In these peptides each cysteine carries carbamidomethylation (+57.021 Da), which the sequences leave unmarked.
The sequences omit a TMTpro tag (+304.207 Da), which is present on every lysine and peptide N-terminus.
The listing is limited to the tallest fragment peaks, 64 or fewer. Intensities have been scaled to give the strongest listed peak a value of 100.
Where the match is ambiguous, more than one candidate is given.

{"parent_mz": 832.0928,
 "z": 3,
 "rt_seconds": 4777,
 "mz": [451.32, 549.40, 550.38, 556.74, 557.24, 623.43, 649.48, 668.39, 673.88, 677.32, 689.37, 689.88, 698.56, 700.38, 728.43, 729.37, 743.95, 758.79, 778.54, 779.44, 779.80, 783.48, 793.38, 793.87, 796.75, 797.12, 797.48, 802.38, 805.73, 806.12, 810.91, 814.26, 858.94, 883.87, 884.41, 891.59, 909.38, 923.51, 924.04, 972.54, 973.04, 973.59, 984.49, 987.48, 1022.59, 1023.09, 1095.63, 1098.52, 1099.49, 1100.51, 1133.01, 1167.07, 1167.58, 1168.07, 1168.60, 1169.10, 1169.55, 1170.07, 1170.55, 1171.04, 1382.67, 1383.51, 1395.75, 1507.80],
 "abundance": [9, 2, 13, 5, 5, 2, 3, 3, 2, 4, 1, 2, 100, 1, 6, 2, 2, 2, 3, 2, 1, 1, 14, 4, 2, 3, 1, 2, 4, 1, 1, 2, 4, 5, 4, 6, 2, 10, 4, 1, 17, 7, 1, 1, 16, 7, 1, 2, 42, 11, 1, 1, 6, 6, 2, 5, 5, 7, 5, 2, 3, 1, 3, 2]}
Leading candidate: GWESGYDPADRLDQAVLAAR
Match confidence: 0.90
Other possibilities: -
Formula: C103[13C]7H169N29[15N]2O35
Monoisotopic mass: 2493.2573 Da
Intensity explained: 53%
Bonds covered: 4 of 19
Source protein: Acetoin utilization protein AcuC (KY5_4530, A0A291QD88)
Measured neutral mass: 2493.257 Da
Order not fixed by the main ion series: G1-E3, S4-D7, P8-D10, R11-D13, Q14-R20
Marked peaks:
728.43	y(7)
556.74	y(10)++
1395.75	y(13)
698.56	y(13)++
677.32	b(3)
1099.49	b(7)
550.38	b(7)++
1382.67	b(10)
883.87	b(13)++
649.48	a(3)
793.38	a(5)
729.37	y(7) isotope
1100.51	b(7) isotope
1383.51	b(10) isotope

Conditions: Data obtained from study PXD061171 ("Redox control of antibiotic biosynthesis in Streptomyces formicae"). This one is from Streptomyces formicae. Biomass from SFM agar (5 days, cellophane) lysed in SDS, chloroform/methanol precipitation, trypsin digestion in SDC, TMT16plex labelling, pooled, high-pH reversed-phase fractionation, LC-MS/MS on Orbitrap Eclipse. Sample details: material: whole-cell biomass; medium: SFM agar; time: 5 days growth. Proteins were subjected to digestion with trypsin. Data were collected with CID fragmentation on Orbitrap Eclipse. Fragment masses are of low resolution, good to about 0.5 m/z.